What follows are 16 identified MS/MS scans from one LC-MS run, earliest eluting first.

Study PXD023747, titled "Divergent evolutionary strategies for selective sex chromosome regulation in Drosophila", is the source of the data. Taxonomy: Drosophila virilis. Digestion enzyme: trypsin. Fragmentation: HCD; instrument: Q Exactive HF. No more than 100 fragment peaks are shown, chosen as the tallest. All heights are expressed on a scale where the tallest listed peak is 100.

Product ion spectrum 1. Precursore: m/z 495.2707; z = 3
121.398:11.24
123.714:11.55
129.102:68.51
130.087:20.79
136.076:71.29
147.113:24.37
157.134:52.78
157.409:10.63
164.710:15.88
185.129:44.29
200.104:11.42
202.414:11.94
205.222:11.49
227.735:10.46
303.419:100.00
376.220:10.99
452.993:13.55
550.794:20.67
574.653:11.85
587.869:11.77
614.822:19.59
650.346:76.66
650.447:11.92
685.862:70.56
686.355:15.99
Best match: LAAQNQRPASATQK
Assignment confidence: highly likely, 90%
Theoretical neutral mass: 1482.7903 Da | Precursor neutral mass: 1482.790 Da
Fragment ions:
650.35: y(12)++
685.86: y(13)++
129.10: y(1)-H2O
157.13: a(2)
185.13: b(2)
147.11: y(1)
130.09: y(1)-NH3
550.79: y(10)++
614.82: y(11)++
200.10: internal AQ
376.22: y(3)

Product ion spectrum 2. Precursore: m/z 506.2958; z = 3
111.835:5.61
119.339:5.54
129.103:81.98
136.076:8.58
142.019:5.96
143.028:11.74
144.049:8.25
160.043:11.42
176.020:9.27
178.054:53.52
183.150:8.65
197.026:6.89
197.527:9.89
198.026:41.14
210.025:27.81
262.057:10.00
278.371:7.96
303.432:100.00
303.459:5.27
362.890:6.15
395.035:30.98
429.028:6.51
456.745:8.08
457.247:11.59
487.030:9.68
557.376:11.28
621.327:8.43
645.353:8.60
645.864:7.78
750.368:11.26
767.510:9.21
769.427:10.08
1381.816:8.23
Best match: KVETYEPLGKKPK
Assignment confidence: highly likely, 90%
Theoretical neutral mass: 1515.8661 Da | Precursor neutral mass: 1515.866 Da
Fragment ions:
129.10: y(1)-H2O
557.38: y(5)
750.37: b(6)
767.51: y(7)
645.35: y(11)++
136.08: Imm-Y
621.33: b(5)

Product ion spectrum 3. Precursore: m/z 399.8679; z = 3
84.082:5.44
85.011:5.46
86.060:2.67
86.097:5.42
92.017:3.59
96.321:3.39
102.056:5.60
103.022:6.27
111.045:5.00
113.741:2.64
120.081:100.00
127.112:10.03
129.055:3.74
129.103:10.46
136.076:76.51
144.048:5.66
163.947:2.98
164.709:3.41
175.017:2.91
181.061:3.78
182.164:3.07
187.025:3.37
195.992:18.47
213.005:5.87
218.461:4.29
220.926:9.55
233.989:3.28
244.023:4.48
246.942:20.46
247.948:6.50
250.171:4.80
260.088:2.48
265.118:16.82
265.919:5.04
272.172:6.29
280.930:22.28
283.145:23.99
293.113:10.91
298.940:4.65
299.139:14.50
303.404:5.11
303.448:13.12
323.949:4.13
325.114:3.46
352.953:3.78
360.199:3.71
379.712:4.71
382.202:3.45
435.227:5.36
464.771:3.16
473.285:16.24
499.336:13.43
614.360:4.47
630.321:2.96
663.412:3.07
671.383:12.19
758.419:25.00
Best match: FYESGDVPRK
Assignment confidence: highly likely, 90%
Theoretical neutral mass: 1196.5826 Da | Precursor neutral mass: 1196.582 Da
Fragment ions:
120.08: Imm-F
136.08: Imm-Y
758.42: y(7)
283.15: a(2)
265.12: internal YE-CO
499.34: y(4)
671.38: y(6)
293.11: internal YE
129.10: y(1)-H2O
102.06: Imm-E
84.08: Imm-K-NH3
435.23: y(8)-H2O++
250.17: y(4)++
379.71: y(7)++
614.36: y(5)
260.09: internal SGD

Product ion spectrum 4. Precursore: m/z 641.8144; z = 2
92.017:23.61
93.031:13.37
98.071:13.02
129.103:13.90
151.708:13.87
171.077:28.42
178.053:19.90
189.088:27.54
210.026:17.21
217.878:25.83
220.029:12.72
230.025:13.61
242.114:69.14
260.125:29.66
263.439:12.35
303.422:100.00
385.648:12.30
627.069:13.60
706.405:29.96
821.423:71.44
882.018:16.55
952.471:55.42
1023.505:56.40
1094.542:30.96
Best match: TSAAMDANFARK
Assignment confidence: highly likely, 90%
Theoretical neutral mass: 1281.6136 Da | Precursor neutral mass: 1281.614 Da
Fragment ions:
821.42: y(7)
242.11: b(3)-H2O
1023.51: y(9)
952.47: y(8)
1094.54: y(10)
706.41: y(6)
260.13: b(3)
171.08: b(2)-H2O
189.09: b(2)
129.10: y(1)-H2O

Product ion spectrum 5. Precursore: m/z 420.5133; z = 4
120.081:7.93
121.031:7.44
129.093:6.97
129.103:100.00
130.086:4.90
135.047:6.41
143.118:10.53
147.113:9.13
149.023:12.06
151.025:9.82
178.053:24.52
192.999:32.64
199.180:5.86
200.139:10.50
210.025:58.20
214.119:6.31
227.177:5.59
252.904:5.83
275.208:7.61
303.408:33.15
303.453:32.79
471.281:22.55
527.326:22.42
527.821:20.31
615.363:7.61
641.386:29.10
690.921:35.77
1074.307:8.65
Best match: VAKVNILIRPDGQKK
Assignment confidence: almost certain, 99%
Theoretical neutral mass: 1678.0254 Da | Precursor neutral mass: 1678.024 Da
Fragment ions:
129.10: y(1)-H2O
690.92: y(12)++
641.39: y(11)++
471.28: y(8)++
527.33: y(14)+++
527.82: y(9)++
143.12: a(2)
147.11: y(1)
275.21: y(2)
130.09: y(1)-NH3

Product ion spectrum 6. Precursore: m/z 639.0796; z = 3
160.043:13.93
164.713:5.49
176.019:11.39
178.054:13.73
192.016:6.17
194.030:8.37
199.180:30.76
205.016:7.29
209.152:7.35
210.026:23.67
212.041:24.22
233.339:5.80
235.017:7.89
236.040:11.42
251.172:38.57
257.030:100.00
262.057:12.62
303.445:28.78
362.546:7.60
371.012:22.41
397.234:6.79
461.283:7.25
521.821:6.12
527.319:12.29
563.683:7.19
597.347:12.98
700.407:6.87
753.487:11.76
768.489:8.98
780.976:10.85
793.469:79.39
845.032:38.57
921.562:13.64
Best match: LIKDGLIIKKPVVVHSR
Assignment confidence: highly likely, 90%
Theoretical neutral mass: 1914.2142 Da | Precursor neutral mass: 1914.217 Da
Fragment ions:
793.47: y(7)
845.03: y(15)++
199.18: a(2)
921.56: y(8)
597.35: y(5)
527.32: b(5)
753.49: b(7)
780.98: y(14)++
461.28: y(8)++
397.23: y(7)++

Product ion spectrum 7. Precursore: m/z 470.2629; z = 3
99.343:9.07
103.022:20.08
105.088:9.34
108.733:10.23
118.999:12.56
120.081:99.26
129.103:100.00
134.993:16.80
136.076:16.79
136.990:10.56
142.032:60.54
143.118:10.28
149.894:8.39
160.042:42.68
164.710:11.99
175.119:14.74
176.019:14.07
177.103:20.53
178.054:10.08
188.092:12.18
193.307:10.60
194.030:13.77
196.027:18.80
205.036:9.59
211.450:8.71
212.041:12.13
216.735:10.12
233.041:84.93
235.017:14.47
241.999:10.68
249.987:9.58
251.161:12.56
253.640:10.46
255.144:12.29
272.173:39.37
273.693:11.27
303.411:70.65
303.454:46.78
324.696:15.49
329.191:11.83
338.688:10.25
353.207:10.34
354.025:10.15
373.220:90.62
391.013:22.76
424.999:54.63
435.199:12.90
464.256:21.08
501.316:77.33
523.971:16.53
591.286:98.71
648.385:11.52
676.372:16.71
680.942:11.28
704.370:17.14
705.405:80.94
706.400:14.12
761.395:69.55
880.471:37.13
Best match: YRDVGLGFKTPR
Assignment confidence: almost certain, 99%
Theoretical neutral mass: 1407.7623 Da | Precursor neutral mass: 1407.767 Da
Fragment ions:
120.08: Imm-F
591.29: b(5)
373.22: y(3)
705.41: y(6)
501.32: y(4)
761.40: b(7)
272.17: y(2)
464.26: precursor-H2O+++
704.37: b(6)
136.08: Imm-Y
324.70: y(5)++
175.12: y(1)
435.20: b(3)
251.16: y(4)++
255.14: y(2)-NH3
648.39: y(5)
353.21: y(6)++

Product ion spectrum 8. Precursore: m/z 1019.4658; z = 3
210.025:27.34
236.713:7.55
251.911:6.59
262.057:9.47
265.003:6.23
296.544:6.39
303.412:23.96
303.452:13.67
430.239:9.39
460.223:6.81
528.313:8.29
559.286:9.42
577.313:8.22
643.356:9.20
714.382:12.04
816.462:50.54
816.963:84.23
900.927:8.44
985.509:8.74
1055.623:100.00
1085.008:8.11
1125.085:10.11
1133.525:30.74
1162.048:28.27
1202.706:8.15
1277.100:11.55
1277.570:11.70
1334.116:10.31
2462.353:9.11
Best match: MGTTLDDGPPGVDGNDASEKNEAAAAAAPASR
Assignment confidence: highly likely, 90%
Theoretical neutral mass: 3055.3789 Da | Precursor neutral mass: 3055.376 Da
Fragment ions:
1133.53: y(24)++
1162.05: y(25)++
714.38: y(8)
1277.10: y(27)++
430.24: y(4)
643.36: y(7)
985.51: y(11)
900.93: y(19)++
1085.01: y(23)++

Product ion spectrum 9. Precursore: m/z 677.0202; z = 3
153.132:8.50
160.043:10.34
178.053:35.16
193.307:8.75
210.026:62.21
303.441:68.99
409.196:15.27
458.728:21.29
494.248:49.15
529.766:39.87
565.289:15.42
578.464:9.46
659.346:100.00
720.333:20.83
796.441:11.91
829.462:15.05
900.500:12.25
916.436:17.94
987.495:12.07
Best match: RTEDFAPVAAAAAVPGTQTR
Assignment confidence: highly likely, 90%
Theoretical neutral mass: 2028.0389 Da | Precursor neutral mass: 2028.039 Da
Fragment ions:
659.35: y(6)
494.25: b(9)++
529.77: b(10)++
458.73: b(8)++
720.33: b(6)
916.44: b(8)
565.29: b(11)++
409.20: b(7)++
829.46: y(8)
900.50: y(9)
987.50: b(9)

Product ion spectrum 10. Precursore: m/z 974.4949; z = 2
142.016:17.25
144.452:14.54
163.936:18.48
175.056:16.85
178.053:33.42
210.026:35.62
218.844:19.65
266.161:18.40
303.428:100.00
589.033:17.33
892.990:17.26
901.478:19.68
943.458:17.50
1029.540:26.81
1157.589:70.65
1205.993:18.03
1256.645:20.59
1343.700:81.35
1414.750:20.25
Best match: IYQEASVQQGELNELAR
Assignment confidence: highly likely, 90%
Theoretical neutral mass: 1946.9698 Da | Precursor neutral mass: 1946.975 Da
Fragment ions:
1343.70: y(12)
1157.59: y(10)
1029.54: y(9)
1256.65: y(11)
1414.75: y(13)
901.48: y(8)

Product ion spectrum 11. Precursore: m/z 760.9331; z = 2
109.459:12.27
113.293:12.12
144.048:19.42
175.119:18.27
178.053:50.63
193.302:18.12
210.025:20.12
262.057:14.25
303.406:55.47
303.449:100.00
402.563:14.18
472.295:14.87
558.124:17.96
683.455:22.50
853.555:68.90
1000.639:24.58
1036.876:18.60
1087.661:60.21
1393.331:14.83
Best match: GFTQSFGIVAPIKR
Assignment confidence: highly likely, 90%
Theoretical neutral mass: 1519.8511 Da | Precursor neutral mass: 1519.852 Da
Fragment ions:
853.56: y(8)
1087.66: y(10)
1000.64: y(9)
683.46: y(6)
175.12: y(1)

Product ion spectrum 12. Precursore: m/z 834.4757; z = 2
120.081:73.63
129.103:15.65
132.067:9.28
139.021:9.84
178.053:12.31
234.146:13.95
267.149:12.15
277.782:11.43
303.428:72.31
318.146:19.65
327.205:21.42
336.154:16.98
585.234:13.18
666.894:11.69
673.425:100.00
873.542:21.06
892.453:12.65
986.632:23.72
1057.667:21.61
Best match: TSFFQALSIPTKISK
Assignment confidence: highly likely, 90%
Theoretical neutral mass: 1666.9294 Da | Precursor neutral mass: 1666.937 Da
Fragment ions:
673.43: y(6)
120.08: Imm-F
986.63: y(9)
1057.67: y(10)
327.21: internal PTK
873.54: y(8)
318.15: b(3)-H2O
336.15: b(3)
129.10: y(1)-H2O
234.15: y(2)
666.89: y(12)++

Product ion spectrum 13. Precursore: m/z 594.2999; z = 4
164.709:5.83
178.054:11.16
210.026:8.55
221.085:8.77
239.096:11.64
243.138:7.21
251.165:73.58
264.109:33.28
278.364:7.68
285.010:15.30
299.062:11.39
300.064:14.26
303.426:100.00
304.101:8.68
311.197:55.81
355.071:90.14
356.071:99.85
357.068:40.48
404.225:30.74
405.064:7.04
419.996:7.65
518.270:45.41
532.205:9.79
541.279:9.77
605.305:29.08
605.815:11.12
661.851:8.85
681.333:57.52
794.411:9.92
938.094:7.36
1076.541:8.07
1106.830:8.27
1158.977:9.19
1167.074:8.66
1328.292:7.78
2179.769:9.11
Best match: GKDVVHQMSVQLEELYNGATR
Assignment confidence: highly likely, 90%
Theoretical neutral mass: 2373.1747 Da | Precursor neutral mass: 2373.170 Da
Fragment ions:
681.33: y(6)
518.27: y(5)
404.23: y(4)
605.31: b(11)++
794.41: y(7)
541.28: b(10)++
661.85: b(12)++

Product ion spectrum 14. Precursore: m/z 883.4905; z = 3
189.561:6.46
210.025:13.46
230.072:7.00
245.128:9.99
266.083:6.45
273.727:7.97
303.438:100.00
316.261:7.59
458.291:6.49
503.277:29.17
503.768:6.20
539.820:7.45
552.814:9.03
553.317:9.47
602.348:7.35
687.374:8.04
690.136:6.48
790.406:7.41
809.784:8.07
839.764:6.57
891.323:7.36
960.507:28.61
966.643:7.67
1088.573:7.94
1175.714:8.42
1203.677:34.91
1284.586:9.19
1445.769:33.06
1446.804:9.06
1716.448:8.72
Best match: ELIRVHGAEVVPFLQGLVTNDVSR
Assignment confidence: highly likely, 90%
Theoretical neutral mass: 2647.4446 Da | Precursor neutral mass: 2647.450 Da
Fragment ions:
1203.68: b(11)
1445.77: y(13)
503.28: b(9)++
960.51: y(9)
245.13: y(2)-NH3
553.32: b(10)++ 13C
552.81: b(10)++
1088.57: y(10)
790.41: y(7)
602.35: b(11)++

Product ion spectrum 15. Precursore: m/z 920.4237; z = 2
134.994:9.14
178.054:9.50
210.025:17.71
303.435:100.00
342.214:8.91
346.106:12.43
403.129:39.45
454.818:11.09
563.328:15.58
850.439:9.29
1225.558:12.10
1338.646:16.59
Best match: (+42.01)-MDGGVLEDMWTPYKR
Assignment confidence: highly likely, 90%
Theoretical neutral mass: 1838.8331 Da | Precursor neutral mass: 1838.833 Da
Fragment ions:
403.13: b(4)
1338.65: y(10)
563.33: y(4)
346.11: b(3)
1225.56: y(9)

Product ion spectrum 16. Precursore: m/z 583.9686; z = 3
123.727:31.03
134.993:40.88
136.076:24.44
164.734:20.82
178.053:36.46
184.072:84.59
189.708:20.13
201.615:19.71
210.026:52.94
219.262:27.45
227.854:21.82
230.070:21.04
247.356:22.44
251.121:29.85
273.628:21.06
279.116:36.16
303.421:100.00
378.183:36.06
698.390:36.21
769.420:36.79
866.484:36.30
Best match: MFVLYETPAGYAIFK
Assignment confidence: highly likely, 90%
Theoretical neutral mass: 1748.8848 Da | Precursor neutral mass: 1748.884 Da
Fragment ions:
769.42: y(7)
866.48: y(8)
698.39: y(6)
279.12: b(2)
378.18: b(3)
251.12: a(2)
136.08: Imm-Y